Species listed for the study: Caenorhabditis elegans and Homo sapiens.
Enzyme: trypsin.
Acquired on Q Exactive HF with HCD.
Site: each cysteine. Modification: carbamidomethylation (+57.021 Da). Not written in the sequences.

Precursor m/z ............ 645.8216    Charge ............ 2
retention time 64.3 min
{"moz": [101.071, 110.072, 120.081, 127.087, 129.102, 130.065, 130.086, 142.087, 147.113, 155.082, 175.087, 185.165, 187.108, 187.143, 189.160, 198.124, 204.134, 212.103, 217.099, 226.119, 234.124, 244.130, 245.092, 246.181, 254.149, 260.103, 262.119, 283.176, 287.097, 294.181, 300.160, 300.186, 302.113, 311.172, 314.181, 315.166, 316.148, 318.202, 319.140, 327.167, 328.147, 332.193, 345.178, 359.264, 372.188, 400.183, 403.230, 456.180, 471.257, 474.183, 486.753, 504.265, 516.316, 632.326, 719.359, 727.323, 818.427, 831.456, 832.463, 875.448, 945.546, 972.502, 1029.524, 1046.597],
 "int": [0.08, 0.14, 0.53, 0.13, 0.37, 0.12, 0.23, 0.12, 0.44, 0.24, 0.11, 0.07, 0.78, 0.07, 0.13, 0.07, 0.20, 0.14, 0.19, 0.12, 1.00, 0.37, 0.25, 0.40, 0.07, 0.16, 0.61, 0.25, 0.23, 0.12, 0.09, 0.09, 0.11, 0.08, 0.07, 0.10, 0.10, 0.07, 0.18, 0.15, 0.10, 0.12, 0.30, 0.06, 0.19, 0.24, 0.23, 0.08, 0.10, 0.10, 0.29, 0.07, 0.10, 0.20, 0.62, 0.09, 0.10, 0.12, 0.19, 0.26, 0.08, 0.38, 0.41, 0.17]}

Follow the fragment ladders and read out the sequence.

The precursor's neutral mass is 1289.629 Da, given m/z 645.8216 and charge 2+.

The y ladder begins at 19.018 (water plus a proton) and is read from the C-terminus:
y1 147.113: +128.095 = K
y2 246.181: +99.068 = V
y4 504.265: +258.084 = maybe E + E
y 632.326: +128.061 = a gap that could be Q, or A + G
y 719.359: +87.033 = S
y 818.427: +99.068 = V
y 875.448: +57.021 = G
y 972.502: +97.054 = P
y 1029.524: +57.022 = G
Difference between MH+ and the last y ion: 261.11 = a gap that could be F + N

Reading the b ions from the N-terminus, with a proton (1.007) as the start:
b2 262.119: +261.112 = a gap that could be F + N
b3 319.140: +57.021 = G

Combined: [gap 261.112]GPGVS[gap 128.061][gap 258.084]VK. These steps give only the mass of each gap.

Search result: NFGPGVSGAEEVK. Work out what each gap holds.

261.112: NF, 261.111 by calculation
128.061: GA, 128.059 by calculation
258.084: EE, 258.085 by calculation
The peptide's calculated mass is 1289.625 Da.

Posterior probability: 0.99
Ion assignments: F immonium = 120.08; internal-GP-CO = 127.09; y1-H2O+ = 129.10; y1-NH3+ = 130.09; y1+ = 147.11; internal-GP = 155.08; internal-VS = 187.11; internal-GPG = 212.10; internal-GVS-H2O = 226.12; a2+ = 234.12; internal-GVS = 244.13; b2-NH3+ = 245.09; y2+ = 246.18; internal-PGV = 254.15; b2+ = 262.12; b3-NH3+ = 302.11; internal-GPGV = 311.17; internal-VSGA = 315.17; b3+ = 319.14; y10++ = 486.75; y4+ = 504.27; y6+ = 632.33; y7+ = 719.36; y8+ = 818.43; y9+ = 875.45; y10+ = 972.50; y11+ = 1029.52